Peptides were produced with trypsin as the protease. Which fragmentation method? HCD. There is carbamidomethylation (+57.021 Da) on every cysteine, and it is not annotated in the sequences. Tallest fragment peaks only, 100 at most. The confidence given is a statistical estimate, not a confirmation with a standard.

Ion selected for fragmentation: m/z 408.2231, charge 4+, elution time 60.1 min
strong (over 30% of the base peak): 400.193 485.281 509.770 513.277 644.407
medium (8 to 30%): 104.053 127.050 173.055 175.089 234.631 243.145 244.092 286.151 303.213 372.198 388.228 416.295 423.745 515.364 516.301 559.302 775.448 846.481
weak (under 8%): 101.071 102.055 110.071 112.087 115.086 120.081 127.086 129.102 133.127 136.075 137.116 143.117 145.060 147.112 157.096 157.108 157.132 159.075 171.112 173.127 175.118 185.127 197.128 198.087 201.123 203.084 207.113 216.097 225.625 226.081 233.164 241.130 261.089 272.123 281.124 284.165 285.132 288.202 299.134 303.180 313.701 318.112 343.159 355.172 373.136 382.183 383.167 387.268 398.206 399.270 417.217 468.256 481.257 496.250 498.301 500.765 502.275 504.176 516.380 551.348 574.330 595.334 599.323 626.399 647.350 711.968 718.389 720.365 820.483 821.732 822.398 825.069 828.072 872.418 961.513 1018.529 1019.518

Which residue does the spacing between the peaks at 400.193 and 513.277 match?
Difference 113.084, in line with leucine or isoleucine (L/I) (residue mass 113.084).

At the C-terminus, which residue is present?
K (lysine).

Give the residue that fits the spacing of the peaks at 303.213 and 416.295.
With a residue mass of 113.084, leucine or isoleucine (L/I) matches the gap of 113.082.

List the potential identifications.
RENIVGDAMEVLRK
Probability: 0.99

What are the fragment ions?
102.06,imm(E)
104.05,imm(M)
112.09,imm(R-NH3)
129.10,y1-H2O
145.06,int(GD-CO)
147.11,y1
157.10,int(VG)
173.06,int(GD)
175.09,int(AM-CO)
203.08,int(AM)
216.10,int(EN-CO)
226.08,int(EN-H2O)
244.09,int(EN)
261.09,int(ME)
272.12,int(VGD)
286.15,b2
303.21,y2
313.70,y5-H2O 2+
318.11,int(DAM)
343.16,int(VGDA)
372.20,a3
382.18,b3-H2O
383.17,b3-NH3
388.23,y6 2+
399.27,y3-NH3
400.19,b3
416.30,y3
423.75,y7 2+
481.26,y8 2+
485.28,a4
496.25,b4-NH3
498.30,int(EVLR)
500.77,y9-H2O 2+
509.77,y9 2+
513.28,b4
515.36,y4
559.30,y10 2+
626.40,y5-H2O
644.41,y5
775.45,y6
846.48,y7
961.51,y8
1018.53,y9

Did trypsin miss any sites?
Missed sites: 2, after R1 and R13.

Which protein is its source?
Probable E3 ubiquitin-protein ligase HERC4 (HERC4, Q5GLZ8), residues 715 to 728.

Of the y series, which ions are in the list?
y1, y2, y3, y4, y5, y6, y7, y8, y9 and y10.

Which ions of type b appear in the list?
b2, b3 and b4.